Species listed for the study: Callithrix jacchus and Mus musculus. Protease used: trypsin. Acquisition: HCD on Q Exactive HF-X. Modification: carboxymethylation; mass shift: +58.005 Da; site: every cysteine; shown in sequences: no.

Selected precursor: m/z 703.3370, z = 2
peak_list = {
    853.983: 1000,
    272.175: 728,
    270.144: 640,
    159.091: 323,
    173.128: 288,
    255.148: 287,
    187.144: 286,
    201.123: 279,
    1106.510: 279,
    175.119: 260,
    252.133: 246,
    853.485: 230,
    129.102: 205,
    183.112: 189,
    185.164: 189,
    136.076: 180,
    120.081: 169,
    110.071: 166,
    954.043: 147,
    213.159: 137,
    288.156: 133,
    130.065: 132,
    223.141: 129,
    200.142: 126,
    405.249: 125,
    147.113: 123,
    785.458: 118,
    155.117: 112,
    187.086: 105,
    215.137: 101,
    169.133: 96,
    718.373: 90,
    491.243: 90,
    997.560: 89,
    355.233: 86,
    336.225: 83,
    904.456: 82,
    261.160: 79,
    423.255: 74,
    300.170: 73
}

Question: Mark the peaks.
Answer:
147.11: y1
491.24: y4
718.37: y6
904.46: y7
1106.51: y9
300.17: b2
129.10: y1-H2O
272.18: a2
159.09: imm(W)

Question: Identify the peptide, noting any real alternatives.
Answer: WISDWNLNTEK [probable]

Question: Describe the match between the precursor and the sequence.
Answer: Computed m/z 703.3410, giving -5.6 ppm error.

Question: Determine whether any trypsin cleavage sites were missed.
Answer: No, none.

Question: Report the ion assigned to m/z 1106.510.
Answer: m/z 1106.510 is labelled y9, which refers to the last 9 residues (SDWNLNTEK), charge 1+.